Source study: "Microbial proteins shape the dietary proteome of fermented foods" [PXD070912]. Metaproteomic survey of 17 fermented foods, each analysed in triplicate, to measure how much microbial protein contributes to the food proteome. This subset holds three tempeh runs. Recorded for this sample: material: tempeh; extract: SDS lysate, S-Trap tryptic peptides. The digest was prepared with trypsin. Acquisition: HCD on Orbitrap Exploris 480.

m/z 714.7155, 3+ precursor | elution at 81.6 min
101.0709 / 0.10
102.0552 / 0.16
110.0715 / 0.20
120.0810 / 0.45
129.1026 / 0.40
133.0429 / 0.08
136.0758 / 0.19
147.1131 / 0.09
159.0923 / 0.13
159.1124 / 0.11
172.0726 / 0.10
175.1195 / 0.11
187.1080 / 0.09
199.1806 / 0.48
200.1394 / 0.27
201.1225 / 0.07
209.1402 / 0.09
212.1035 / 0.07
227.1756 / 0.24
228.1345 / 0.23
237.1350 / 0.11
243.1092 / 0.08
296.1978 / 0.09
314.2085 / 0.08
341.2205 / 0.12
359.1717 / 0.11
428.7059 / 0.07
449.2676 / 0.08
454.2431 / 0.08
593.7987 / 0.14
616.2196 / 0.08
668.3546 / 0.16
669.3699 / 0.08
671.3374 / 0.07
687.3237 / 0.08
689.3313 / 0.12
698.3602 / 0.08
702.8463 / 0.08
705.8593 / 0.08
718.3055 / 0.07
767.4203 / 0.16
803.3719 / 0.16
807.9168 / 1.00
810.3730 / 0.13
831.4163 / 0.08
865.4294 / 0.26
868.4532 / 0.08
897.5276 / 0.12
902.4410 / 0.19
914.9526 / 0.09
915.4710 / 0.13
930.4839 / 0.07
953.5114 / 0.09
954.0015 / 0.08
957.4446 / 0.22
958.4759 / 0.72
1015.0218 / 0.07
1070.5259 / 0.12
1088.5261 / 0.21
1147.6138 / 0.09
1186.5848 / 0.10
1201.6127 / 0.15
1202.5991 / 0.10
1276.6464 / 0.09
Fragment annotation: 175.1195 = y1 +R, 897.5276 = y8, 449.2676 = y8++, 702.8463 = y12++, 807.9168 = y14++ +PL, 865.4294 = y15++ +D, 958.4759 = y17++ +SV, 1015.0218 = y18++ +L, 227.1756 = b2 +LL, 314.2085 = b3 +S, 296.1978 = b3-H2O, 199.1806 = a2, 718.3055 = internal PLNYDD, 102.0552 = imm. E, 136.0758 = imm. Y
Proposed peptide: LLSVDPLNYDDAPVEGIRR
Confidence in the match: probable
Chemical formula: C94H152N26O31; Mass error: +6.1 ppm; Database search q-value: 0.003; Order not shown by the fragments: P6-L7, N8-D11, A12-R18